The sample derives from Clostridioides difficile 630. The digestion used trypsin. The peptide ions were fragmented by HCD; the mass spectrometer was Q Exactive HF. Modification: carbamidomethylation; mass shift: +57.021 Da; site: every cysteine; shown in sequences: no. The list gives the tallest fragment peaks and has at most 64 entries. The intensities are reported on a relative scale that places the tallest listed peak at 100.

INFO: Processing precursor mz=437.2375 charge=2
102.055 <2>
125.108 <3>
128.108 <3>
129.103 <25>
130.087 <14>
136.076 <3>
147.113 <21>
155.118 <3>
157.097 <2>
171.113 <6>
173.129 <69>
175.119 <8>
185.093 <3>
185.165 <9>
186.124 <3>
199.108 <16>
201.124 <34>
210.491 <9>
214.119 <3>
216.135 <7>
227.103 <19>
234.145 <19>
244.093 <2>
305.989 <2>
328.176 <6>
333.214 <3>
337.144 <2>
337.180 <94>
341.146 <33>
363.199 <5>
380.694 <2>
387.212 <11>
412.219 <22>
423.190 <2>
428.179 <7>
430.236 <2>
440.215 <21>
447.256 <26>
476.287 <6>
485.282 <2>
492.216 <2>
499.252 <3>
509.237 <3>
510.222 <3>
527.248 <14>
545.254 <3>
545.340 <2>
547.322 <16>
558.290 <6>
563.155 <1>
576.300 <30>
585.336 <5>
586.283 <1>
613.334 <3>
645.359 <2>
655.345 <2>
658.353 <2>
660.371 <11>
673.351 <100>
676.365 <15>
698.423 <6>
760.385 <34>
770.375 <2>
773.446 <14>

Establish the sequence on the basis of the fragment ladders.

The precursor appears at m/z 437.2375 with charge 2+; its neutral mass is 872.460 Da.

Series: y; read from: C-terminus; start: water plus a proton (19.018):
y1 147.113: +128.095 = K
y2 234.145: +87.032 = S
y3 333.214: +99.069 = V
y4 447.256: +114.042 = N
y5 576.300: +129.044 = E
y6 673.351: +97.051 = P
y7 760.385: +87.034 = S
From the last y ion to the intact peptide (MH+): 113.08 = L/I

This spectrum was matched to ISPENVSK, which has a computed mass of 872.460 Da. The masses do not tell L from I, so that choice is not read from the ladders.

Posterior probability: 0.99
Peak identities: 147.11 = y1, 234.15 = y2, 333.21 = y3, 447.26 = y4, 576.30 = y5, 673.35 = y6, 337.18 = y6++, 760.39 = y7, 380.69 = y7++, 201.12 = b2, 129.10 = y1-H2O, 130.09 = y1-NH3, 216.14 = y2-H2O, 558.29 = y5-H2O, 655.35 = y6-H2O, 328.18 = y6-H2O++, 173.13 = a2, 157.10 = internal SP-CO, 185.09 = internal SP, 186.12 = internal NV-CO, 199.11 = internal PE-CO, 214.12 = internal NV, 227.10 = internal PE, 244.09 = internal EN, 341.15 = internal PEN, 428.18 = internal SPEN, 440.22 = internal PENV, 527.25 = internal PENVS, 102.06 = immonium E